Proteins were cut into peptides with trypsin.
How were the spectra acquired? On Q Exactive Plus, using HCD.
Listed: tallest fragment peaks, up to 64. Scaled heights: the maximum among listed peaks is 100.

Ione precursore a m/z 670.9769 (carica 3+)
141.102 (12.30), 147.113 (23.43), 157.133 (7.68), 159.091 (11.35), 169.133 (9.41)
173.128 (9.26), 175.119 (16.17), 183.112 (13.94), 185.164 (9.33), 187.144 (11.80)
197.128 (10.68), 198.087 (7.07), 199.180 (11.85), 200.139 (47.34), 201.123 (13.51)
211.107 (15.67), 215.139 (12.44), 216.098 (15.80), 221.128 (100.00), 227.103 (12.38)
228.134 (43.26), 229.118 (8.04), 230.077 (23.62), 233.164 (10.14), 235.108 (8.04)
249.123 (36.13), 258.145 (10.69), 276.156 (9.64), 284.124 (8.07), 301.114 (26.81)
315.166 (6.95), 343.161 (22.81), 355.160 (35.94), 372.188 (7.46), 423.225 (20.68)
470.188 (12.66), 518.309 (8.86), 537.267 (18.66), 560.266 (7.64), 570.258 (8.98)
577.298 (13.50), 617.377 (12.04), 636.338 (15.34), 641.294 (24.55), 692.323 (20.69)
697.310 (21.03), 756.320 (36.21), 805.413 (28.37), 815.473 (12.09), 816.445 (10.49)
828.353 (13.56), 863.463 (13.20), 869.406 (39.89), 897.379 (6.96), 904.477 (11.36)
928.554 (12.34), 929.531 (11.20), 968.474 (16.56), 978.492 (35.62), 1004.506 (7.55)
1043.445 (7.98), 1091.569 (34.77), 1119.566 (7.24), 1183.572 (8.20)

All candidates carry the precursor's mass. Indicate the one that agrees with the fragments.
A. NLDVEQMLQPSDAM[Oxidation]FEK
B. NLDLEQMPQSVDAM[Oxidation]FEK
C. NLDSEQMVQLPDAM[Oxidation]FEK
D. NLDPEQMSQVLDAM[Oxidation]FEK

D.

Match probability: 99%
Peak annotations: 147.113 y1; 276.156 y2; 423.225 y3; 570.258 y4; 641.294 y5; 756.320 y6; 869.406 y7; 968.474 y8; 1183.572 y10; 228.134 b2; 343.161 b3; 697.310 b6; 828.353 b7; 1043.445 b9; 258.145 y2-18; 577.298 y5-64; 692.323 y6-64; 805.413 y7-64; 904.477 y8-64; 1119.566 y10-64; 211.107 b2-17; 897.379 b8-18; 200.139 a2; 315.166 a3; 355.160 int(PEQ); 470.188 int(DPEQ)